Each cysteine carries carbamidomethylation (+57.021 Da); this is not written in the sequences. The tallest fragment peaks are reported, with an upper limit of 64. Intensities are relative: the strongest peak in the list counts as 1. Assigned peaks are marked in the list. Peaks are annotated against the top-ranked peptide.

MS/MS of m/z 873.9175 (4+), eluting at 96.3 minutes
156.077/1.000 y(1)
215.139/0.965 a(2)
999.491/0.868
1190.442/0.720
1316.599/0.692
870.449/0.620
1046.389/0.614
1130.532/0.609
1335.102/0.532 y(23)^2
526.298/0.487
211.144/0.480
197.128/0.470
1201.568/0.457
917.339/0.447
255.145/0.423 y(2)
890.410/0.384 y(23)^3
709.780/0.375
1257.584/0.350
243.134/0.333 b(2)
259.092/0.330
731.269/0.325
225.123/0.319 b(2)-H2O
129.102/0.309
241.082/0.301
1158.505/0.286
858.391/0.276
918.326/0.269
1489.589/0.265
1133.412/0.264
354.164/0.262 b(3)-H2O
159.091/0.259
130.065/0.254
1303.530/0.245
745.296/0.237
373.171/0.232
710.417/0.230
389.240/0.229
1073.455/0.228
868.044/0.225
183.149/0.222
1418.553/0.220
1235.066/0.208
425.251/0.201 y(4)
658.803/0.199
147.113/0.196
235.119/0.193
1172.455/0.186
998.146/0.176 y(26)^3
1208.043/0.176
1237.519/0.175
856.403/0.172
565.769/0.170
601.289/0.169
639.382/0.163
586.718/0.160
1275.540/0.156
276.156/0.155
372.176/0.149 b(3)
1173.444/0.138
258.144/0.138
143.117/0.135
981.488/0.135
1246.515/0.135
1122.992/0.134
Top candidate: ELEEPLIPHEFYEQCIAHYDSPEAAVAVVH 0.90
Elemental formula: C158H230N38O50S | Theoretical neutral mass: 3491.6344 Da | Error: +1.9 ppm | Bond coverage: 7 of 29 | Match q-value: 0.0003 | Protein match: Rho GTPase-activating protein 39 (ARHGAP39, Q9C0H5) | Taxon: Homo sapiens | Neutral mass: 3491.641 Da | Specificity: one end was not made by the enzyme | Order not shown by the fragments: E1-L2, P5-I7, P8-V26, A27-V28
Probable co-eluting peptide: IFLQDIKKPDCDDWESGLNAM(ox)ECALHLEK/4 at m/z 873.66, with 147.113 -> y(1), 276.156 -> y(2), 389.240 -> y(3), 526.298 -> y(4), 639.382 -> y(5), 710.417 -> y(6), 870.449 -> y(7), 999.491 -> y(8)

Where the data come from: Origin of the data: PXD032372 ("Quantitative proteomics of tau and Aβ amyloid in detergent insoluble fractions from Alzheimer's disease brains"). organism=Homo sapiens. Sample details: material: frontal cortex; clinical group: Alzheimer's disease. Digestion protease: trypsin. Acquisition details: instrument Orbitrap Eclipse, fragmentation HCD.